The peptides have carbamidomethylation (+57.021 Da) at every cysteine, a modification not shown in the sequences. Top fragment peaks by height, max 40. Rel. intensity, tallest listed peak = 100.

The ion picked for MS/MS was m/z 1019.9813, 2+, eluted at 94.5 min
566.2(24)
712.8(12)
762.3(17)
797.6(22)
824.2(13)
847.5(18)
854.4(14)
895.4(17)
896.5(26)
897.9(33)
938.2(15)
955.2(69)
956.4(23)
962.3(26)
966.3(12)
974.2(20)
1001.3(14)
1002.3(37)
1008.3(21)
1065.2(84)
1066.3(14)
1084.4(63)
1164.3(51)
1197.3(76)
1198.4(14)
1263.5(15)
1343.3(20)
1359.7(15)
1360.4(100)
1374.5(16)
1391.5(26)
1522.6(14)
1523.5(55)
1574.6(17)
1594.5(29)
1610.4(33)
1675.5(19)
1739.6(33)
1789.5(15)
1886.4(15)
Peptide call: DESLAYYIENQFHEFK[Label:13C(6)]
Probability: 99%
Modified residues: a heavy SILAC label on K16; Formula: C88[13C]6H129N21O30; Calculated mass: 2037.9416 Da; Mass error: +3.2 ppm; Backbone bonds with an ion: 12 of 15; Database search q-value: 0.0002; Taxon: Mus musculus; Precursor neutral mass: 2037.948 Da; Residues the ladder does not order: E9-F12
Annotation:
| m/z | ion |
|---|---|
| 566.2 | y4 |
| 1084.4 | y8 |
| 1197.3 | y9 |
| 1360.4 | y10 |
| 1523.5 | y11 |
| 762.3 | y11++ |
| 1594.5 | y12 |
| 797.6 | y12++ |
| 854.4 | y13++ |
| 897.9 | y14++ |
| 962.3 | y15++ |
| 1610.4 | b13 |
| 1739.6 | b14 |
| 1886.4 | b15 |
| 824.2 | b7-H2O or y6-NH3 |
| 955.2 | y7 or b8 |

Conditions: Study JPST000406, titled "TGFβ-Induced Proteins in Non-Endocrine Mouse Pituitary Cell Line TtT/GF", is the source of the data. Derived from Mus musculus. Sample conditions: strain: TtT/GF; material: cultured cells; silac mix: vehicle (light) and SB431542 TGFβ receptor I inhibitor (heavy); fraction: fraction 2. The digesting enzyme was trypsin. Which instrument? LTQ Orbitrap. Low-resolution MS/MS; allow 0.5 m/z on fragment masses.